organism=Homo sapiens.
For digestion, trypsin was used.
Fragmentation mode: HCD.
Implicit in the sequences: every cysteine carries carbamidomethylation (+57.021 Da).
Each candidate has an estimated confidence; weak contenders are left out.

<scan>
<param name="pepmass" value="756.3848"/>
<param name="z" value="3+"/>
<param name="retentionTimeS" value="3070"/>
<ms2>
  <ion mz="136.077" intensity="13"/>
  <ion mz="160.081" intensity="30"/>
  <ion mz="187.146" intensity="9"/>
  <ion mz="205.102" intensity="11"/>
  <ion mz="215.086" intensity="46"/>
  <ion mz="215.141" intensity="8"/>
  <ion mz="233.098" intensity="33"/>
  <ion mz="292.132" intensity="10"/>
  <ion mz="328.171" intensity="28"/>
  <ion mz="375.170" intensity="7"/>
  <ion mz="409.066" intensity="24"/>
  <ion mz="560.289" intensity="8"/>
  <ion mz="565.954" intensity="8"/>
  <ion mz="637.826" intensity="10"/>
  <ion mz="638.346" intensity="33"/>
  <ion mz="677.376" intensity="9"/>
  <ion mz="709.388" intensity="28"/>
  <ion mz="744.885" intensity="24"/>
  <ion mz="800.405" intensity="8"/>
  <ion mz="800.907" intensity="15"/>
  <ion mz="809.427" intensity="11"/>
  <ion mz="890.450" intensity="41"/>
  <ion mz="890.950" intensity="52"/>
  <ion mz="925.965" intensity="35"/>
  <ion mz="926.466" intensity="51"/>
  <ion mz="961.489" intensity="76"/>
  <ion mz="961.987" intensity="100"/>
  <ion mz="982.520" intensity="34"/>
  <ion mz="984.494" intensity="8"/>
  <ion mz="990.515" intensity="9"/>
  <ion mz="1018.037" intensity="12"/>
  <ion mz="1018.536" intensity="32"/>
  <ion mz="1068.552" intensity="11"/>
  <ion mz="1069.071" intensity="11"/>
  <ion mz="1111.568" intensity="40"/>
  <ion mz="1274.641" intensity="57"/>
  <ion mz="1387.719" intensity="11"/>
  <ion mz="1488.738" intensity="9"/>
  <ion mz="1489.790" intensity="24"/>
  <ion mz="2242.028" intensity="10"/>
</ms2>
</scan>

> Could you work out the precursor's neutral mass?
That works out to 2266.133 Da: (m/z − 1.00728) × 3.

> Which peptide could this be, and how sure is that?
MTIAAYQTLYESSVAFGMRK
Confidence in the match: 0.99

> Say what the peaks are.
m/z 136.077: immonium Y
m/z 187.146: internal TI-CO
m/z 205.102: a2
m/z 215.086: b2-H2O
m/z 215.141: internal TI
m/z 233.098: b2
m/z 292.132: internal YQ
m/z 328.171: b3-H2O
m/z 637.826: y11^2
m/z 638.346: y5
m/z 709.388: y6
m/z 744.885: y13^2
m/z 800.405: y14-NH3^2
m/z 800.907: y14-NH3^2 13C
m/z 890.450: y15^2
m/z 890.950: y15^2 13C
m/z 925.965: y16^2
m/z 926.466: y16^2 13C
m/z 961.489: y17^2
m/z 961.987: y17^2 13C
m/z 982.520: y9
m/z 1018.037: y18^2
m/z 1068.552: y19^2
m/z 1111.568: y10
m/z 1274.641: y11
m/z 1387.719: y12

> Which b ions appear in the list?
b2.

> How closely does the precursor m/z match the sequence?
Theoretical m/z 756.3781; mass error +8.8 ppm.

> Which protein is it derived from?
Axonemal dynein light intermediate polypeptide 1 (DNALI1, O14645), residues 159 to 178.